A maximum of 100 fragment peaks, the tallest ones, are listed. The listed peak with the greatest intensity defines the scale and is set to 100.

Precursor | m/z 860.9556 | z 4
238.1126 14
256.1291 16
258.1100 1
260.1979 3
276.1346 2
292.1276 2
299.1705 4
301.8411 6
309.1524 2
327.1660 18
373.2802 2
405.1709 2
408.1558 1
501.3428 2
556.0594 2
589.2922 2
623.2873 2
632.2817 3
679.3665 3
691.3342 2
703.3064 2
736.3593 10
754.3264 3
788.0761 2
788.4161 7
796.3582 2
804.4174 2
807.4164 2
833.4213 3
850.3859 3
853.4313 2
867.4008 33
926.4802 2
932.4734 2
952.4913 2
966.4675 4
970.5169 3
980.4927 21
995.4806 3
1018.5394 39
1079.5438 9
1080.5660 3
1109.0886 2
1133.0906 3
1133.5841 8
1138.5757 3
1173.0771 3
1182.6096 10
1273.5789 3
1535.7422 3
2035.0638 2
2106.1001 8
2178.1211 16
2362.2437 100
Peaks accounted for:
260.1979	y2
373.2802	y3
501.3428	y4
926.4802	y16 2+
1018.5394	y18 2+
679.3665	y18 3+
2178.1211	y20
1133.0906	y21 2+
2362.2437	y22
788.0761	y22 3+
589.2922	b5
736.3593	b6
867.4008	b7
980.4927	b8
1079.5438	b9
1080.5660	y20-H2O 2+
850.3859	b7-NH3
1138.5757	b21-NH3 2+
952.4913	a8
256.1291	internal-PSA
276.1346	internal-FQ
292.1276	internal-YQ
327.1660	internal-PSAA
408.1558	internal-EFM
Assignment: LAFQEFMIVPSAAPSFSEALRQGAEVYQILK, 90%
Calculated mass: 3439.7850 Da; Bonds covered: 12 of 30; Protein's organism: Sordaria macrospora; Neutral mass: 3439.793 Da

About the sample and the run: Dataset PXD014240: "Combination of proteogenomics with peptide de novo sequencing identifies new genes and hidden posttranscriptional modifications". The sample originates from Sordaria macrospora. Recorded for this sample: strain: R19027 (wild type); genotype: wild type; genome: PRJNA391581; material: mycelium; time: 7 days; medium: BMM liquid medium; method: trypsin digestion, pH 8. Cleaved with trypsin.